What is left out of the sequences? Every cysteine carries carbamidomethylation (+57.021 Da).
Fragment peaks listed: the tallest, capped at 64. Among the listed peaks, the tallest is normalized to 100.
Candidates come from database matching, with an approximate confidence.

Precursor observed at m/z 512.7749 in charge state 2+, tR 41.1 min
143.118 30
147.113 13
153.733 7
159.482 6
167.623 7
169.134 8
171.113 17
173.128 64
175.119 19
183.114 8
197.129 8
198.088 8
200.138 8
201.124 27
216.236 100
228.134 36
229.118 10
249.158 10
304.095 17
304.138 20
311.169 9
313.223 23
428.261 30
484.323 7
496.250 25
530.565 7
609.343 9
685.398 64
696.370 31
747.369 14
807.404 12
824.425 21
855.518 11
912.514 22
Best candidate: SLQSISSFR, 0.99
Calculated monoisotopic mass: 1023.5349 Da
Bond coverage: 5 of 8
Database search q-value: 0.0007
Organism: Bos taurus
Observed mass: 1023.535 Da
Order not fixed by the main ion series: S1-L2, S6-F8
Interpreted peaks: a2 = 173.128, y1 = 175.119, b2-H2O = 183.114, b2 = 201.124, b3-H2O = 311.169, y4 = 496.250, y5 = 609.343, y6 = 696.370, y7-NH3 = 807.404, y7 = 824.425

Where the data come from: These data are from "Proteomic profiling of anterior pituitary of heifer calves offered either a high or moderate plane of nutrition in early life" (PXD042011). In terms of species, the sample is from Bos taurus. Conditions of this sample: material: anterior pituitary; time: 21 weeks of age. Enzymatic digestion was performed using trypsin. Note that the data were acquired on Q Exactive HF with HCD fragmentation.